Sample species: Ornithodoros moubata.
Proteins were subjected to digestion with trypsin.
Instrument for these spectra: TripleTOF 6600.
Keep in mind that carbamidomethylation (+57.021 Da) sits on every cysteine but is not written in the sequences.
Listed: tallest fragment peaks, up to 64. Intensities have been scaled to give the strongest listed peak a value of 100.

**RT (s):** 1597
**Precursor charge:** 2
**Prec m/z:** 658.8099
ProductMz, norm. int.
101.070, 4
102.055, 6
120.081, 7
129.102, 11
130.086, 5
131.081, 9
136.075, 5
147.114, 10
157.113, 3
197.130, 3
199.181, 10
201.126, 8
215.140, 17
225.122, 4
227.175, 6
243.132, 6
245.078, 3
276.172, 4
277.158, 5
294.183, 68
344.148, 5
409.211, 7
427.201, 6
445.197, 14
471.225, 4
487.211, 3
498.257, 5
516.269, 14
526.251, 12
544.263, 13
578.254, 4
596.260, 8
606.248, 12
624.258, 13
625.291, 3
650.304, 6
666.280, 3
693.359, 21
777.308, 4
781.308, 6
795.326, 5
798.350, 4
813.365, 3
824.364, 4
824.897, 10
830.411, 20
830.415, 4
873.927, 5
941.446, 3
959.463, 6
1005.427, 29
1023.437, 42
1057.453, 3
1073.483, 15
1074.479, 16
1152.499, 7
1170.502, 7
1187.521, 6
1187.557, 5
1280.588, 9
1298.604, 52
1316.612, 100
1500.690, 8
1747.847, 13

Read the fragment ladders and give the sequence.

Converting the precursor at m/z 658.8099 (2+) to neutral mass gives 1315.605 Da.

From a start of water plus a proton (19.018), the y ions read from the C-terminal end:
y1 147.114: +128.096 = K
y2 294.183: +147.069 = F
y3 409.211: +115.028 = D
y 693.359: +284.148 = a gap (could be Q + R, in either order)
y 830.415: +137.056 = H
y 959.463: +129.048 = E
y 1074.479: +115.016 = D
y 1187.557: +113.078 = L/I
Last y ion to whole peptide (MH+): 129.06 = E

Beginning at a proton (1.007), read the b ions from the N-terminus:
b2 243.132: +242.125 = a gap (could be E + L/I, or K + N, in either order)
b4 487.211: +244.079 = a gap (could be D + E, or M(+15.99) + P, in either order)
b5 624.258: +137.047 = H
b7 795.326: +171.068 = a gap (could be G + N, in either order)
b9 1023.437: +228.111 = a gap (could be D + L/I, or E + V, or M + P, in either order)
b10 1170.502: +147.065 = F
From: last b ion; to: whole peptide (MH+ - H2O); difference: 128.10 = K

Joining the ladders at b 795.326 and y 409.211: 113.08 = L/I

These singly charged ions give only part of the sequence: ELDEH(171.068 Da)LDFK. I and L are not distinguished.

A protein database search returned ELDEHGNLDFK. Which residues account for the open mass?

171.068 Da is GN, whose residues add up to 171.064.
Peptide mass: 1315.604 Da (calculated).

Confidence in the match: 99%
Assignments:
  1316.612 parent
  294.183 y2
  1023.437 b9
  1005.427 b9-H2O
  693.359 y6
  215.140 a2
  1074.479 y9
  624.258 b5
  606.248 b5-H2O
  129.102 y1-H2O
  147.114 y1
  1152.499 b10-H2O
  120.081 immonium F
  409.211 y3
  1170.502 b10
  650.304 parent-NH3^2
  959.463 y8
  243.132 b2
  102.055 a1
  795.326 b7
  130.086 y1-NH3
  1187.557 y10
  277.158 y2-NH3
  225.122 b2-H2O
  471.225 y8-H2O^2
  777.308 b7-H2O
  276.172 y2-H2O
  830.415 y7
  487.211 b4
  941.446 y8-H2O
  1057.453 y9-NH3
  245.078 int. DE